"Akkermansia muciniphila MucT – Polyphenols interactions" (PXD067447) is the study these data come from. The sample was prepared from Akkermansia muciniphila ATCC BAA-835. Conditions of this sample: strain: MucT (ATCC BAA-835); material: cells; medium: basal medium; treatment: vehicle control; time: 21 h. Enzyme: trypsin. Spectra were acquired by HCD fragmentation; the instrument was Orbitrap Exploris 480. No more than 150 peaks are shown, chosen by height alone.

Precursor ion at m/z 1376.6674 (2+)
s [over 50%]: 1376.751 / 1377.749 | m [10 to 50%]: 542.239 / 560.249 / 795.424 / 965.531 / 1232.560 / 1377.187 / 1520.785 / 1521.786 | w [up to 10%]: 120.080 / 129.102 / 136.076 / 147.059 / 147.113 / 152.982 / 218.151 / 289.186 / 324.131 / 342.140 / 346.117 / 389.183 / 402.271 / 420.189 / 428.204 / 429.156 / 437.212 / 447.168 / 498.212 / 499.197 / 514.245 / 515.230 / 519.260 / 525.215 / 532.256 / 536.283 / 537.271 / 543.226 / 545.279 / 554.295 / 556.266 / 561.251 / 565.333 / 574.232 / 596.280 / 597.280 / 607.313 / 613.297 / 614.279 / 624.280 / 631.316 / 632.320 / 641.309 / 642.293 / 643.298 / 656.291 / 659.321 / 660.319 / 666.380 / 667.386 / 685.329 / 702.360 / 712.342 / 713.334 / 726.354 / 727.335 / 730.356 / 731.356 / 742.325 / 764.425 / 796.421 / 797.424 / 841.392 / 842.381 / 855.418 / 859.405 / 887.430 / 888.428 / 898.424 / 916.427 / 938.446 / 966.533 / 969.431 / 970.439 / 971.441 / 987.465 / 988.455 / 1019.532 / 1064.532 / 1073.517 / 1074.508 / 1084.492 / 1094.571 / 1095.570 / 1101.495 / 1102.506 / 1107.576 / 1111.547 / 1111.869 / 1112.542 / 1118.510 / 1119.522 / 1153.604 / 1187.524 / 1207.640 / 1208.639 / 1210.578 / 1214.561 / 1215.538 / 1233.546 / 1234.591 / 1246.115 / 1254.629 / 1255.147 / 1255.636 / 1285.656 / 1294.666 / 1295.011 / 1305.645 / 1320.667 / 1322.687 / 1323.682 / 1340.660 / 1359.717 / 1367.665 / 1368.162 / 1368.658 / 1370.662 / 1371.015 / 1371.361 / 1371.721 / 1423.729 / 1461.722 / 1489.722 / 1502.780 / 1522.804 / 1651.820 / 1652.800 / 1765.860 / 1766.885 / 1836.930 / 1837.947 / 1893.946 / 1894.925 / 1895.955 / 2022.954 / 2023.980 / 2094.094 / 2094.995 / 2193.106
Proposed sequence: NGC[Propionamide]TLVAEGANMPTDLEGIETYLAAK, probability 0.70
Annotated peaks: 1520.785 [y14], 1521.786 [y14 isotope], 795.424 [y7], 965.531 [y9], 542.239 [b5-H2O], 560.249 [b5], 1232.560 [b12], 659.321 [b6], 642.293 [b6-NH3], 543.226 [b5-NH3], 1094.571 [y10], 1893.946 [y18], 1765.860 [y16], 289.186 [y3], 402.271 [y4], 666.380 [y6], 346.117 [b3], 859.405 [b8], 1651.820 [y15], 129.102 [y1-H2O], 1101.495 [b11], 1207.640 [y11], 966.533 [y9 isotope], 730.356 [b7], 1208.639 [y11 isotope], 532.256 [a5], 713.334 [b7-NH3], 796.421 [y7 isotope], 987.465 [b10], 429.156 [b4-H2O], 641.309 [b6-H2O], 565.333 [y5], 1095.570 [y10 isotope], 1837.947 [y17 isotope], 1102.506 [b11 isotope], 218.151 [y2], 447.168 [b4], 1368.658 [prec-H2O++ 2nd isotope], 916.427 [b9], 1502.780 [y14-H2O], 1368.162 [prec-H2O++ isotope], 1322.687 [y12], 969.431 [b10-H2O], 842.381 [b8-NH3], 660.319 [b6 isotope], 1215.538 [b12-NH3], 2022.954 [y19], 841.392 [b8-H2O], 731.356 [b7 isotope], 1323.682 [y12 isotope], 1153.604 [y22++], 561.251 [b5 isotope], 1423.729 [y13], 1836.930 [y17], 712.342 [b7-H2O], 667.386 [y6 isotope], 643.298 [b6-NH3 isotope], 1084.492 [b11-NH3], 1305.645 [y12-NH3], 898.424 [b9-H2O], 938.446 [y18-H2O++], 2193.106 [y21], 1367.665 [prec-H2O++], 888.428 [a9], 147.113 [y1], 556.266 [int(PTDLE)], 136.076 [imm Y], 971.441 [b10-H2O 2nd isotope], 389.183 [int(C[Propionamide]TL)], 970.439 [b10-H2O isotope], 702.360 [a7], 797.424 [y7 2nd isotope]